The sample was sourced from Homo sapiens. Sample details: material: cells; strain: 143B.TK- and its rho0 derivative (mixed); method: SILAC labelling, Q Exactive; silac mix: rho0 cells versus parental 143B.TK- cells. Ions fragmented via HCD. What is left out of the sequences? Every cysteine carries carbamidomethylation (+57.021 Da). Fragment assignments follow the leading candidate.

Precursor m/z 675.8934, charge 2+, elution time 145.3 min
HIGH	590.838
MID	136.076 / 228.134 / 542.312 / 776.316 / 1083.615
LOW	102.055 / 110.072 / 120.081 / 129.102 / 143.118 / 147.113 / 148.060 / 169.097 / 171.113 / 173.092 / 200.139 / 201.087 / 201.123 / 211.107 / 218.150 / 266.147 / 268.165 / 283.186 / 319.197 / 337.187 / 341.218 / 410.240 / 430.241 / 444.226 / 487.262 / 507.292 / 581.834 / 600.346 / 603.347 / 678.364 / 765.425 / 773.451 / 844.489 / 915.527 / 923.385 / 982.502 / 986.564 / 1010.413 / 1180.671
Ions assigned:
y1: 147.113
y2: 218.150
y3: 319.197
y7: 603.347
y9: 773.451
y10: 844.489
y11: 915.527
y12: 986.564
y13: 1083.615
y13++: 542.312
y14: 1180.671
y14++: 590.838
b2: 171.113
b3: 268.165
b6: 507.292
y1-H2O: 129.102
y2-H2O: 200.139
y2-NH3: 201.123
y14-H2O++: 581.834
a2: 143.118
int. PA: 169.097
int. AT: 173.092
int. PPA: 266.147
int. PPAA: 337.187
int. PAAAV: 410.240
Candidates:
1. GLPPAAAVAAAAATAK (0.99)
Mods: none
Theoretical neutral mass: 1349.7667 Da
Bond coverage: 10 of 15
Protein match: Poly(U)-binding-splicing factor PUF60 (PUF60, Q9UHX1)
Species: Homo sapiens
Measured neutral mass: 1349.772 Da
Stretches of unproven order: G1-L2, V8-A9